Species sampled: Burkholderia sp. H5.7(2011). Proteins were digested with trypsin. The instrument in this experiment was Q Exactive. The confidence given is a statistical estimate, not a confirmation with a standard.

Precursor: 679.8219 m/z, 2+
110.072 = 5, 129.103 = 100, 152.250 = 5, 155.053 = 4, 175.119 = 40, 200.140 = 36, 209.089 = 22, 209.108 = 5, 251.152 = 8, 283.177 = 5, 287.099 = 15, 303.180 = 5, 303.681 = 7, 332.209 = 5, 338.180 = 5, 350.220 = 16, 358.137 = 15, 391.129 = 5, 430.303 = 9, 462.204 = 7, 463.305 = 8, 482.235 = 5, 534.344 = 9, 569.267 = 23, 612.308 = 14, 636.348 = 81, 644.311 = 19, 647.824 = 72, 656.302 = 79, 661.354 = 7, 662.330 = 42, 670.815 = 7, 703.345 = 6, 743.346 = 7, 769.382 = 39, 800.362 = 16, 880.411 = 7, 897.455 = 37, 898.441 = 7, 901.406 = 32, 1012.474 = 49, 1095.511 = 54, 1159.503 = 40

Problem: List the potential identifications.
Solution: AKM(ox)DQISSGSYR
Confidence: confident, 99%

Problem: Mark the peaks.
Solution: 175.119: y1, 200.140: b2, 283.177: b3-64, 338.180: y2, 391.129: int M(ox)DQ, 462.204: b4, 482.235: y4, 569.267: y5, 612.308: y11-64^2, 644.311: y11^2, 647.824: precursor-64^2, 656.302: y6, 670.815: precursor-18^2, 703.345: b6, 769.382: y7, 880.411: y8-17, 897.455: y8, 1012.474: y9, 1095.511: y10-64, 1159.503: y10

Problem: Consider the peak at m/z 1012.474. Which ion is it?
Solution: What appears at m/z 1012.474 is y9, namely the last 9 residues (DQISSGSYR), charge 1+.